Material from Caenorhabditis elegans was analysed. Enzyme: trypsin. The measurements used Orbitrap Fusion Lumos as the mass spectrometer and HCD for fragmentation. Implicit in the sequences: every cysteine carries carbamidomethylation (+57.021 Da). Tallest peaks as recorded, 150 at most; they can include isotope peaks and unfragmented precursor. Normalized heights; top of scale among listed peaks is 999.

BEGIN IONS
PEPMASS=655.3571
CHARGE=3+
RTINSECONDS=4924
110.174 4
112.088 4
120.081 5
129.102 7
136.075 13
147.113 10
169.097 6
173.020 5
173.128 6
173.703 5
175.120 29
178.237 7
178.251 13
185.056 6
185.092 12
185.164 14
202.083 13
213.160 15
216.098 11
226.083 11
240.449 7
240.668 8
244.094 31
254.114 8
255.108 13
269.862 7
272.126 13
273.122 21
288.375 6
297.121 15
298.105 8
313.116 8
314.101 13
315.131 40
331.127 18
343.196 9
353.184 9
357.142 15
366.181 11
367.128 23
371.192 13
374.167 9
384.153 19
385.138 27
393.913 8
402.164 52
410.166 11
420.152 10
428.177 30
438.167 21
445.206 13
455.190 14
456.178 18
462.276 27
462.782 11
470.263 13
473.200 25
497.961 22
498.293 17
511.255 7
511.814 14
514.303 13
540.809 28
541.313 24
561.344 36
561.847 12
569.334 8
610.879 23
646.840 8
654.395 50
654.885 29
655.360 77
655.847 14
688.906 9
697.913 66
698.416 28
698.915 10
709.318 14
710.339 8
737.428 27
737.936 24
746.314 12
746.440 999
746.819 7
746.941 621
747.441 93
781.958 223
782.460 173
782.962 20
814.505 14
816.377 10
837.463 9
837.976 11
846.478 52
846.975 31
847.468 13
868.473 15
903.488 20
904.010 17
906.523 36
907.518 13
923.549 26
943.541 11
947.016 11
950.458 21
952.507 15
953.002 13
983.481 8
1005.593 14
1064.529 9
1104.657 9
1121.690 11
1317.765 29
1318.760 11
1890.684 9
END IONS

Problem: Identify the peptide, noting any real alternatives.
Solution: ASNEAPSSVVVPGVRPIER (confident)

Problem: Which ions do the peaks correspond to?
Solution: 175.120 -> y1, 514.303 -> y4, 923.549 -> y8, 462.276 -> y8^2+, 511.814 -> y9^2+, 1121.690 -> y10, 561.344 -> y10^2+, 610.879 -> y11^2+, 697.913 -> y13^2+, 746.440 -> y14^2+, 781.958 -> y15^2+, 846.478 -> y16^2+, 947.016 -> y18^2+, 273.122 -> b3, 402.164 -> b4, 473.200 -> b5, 906.523 -> y8-NH3, 1005.593 -> y9-NH3, 1104.657 -> y10-NH3, 688.906 -> y13-H2O^2+, 737.428 -> y14-H2O^2+, 255.108 -> b3-H2O, 384.153 -> b4-H2O, 385.138 -> b4-NH3, 455.190 -> b5-H2O, 456.178 -> b5-NH3, 374.167 -> a4, 445.206 -> a5, 655.360 -> parent^3+, 169.097 -> int. AP, 185.092 -> int. PS, 202.083 -> int. SN, 216.098 -> int. NE-CO, 226.083 -> int. NE-H2O, 244.094 -> int. NE, 254.114 -> int. PSS-H2O, 272.126 -> int. PSS, 297.121 -> int. NEA-H2O, 313.116 -> int. SNE-H2O, 315.131 -> int. NEA, 331.127 -> int. SNE, 371.192 -> int. PSSV, 470.263 -> int. PSSVV, 569.334 -> int. PSSVVV, 112.088 -> Imm-R-NH3, 462.782 -> y8^2+ 13C, 561.847 -> y10^2+ 13C, 698.416 -> y13^2+ 13C, 698.915 -> y13^2+ 13C2, 737.936 -> y14-H2O^2+ 13C, 746.941 -> y14^2+ 13C, 747.441 -> y14^2+ 13C2, 782.460 -> y15^2+ 13C, 782.962 -> y15^2+ 13C2, 846.975 -> y16^2+ 13C, 907.518 -> y8-NH3 13C

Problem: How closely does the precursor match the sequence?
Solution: The error is +0.4 ppm, given a calculated m/z of 655.3568.

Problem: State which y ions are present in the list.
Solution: y1, y4, y8, y9, y10, y11, y13, y14, y15, y16 and y18.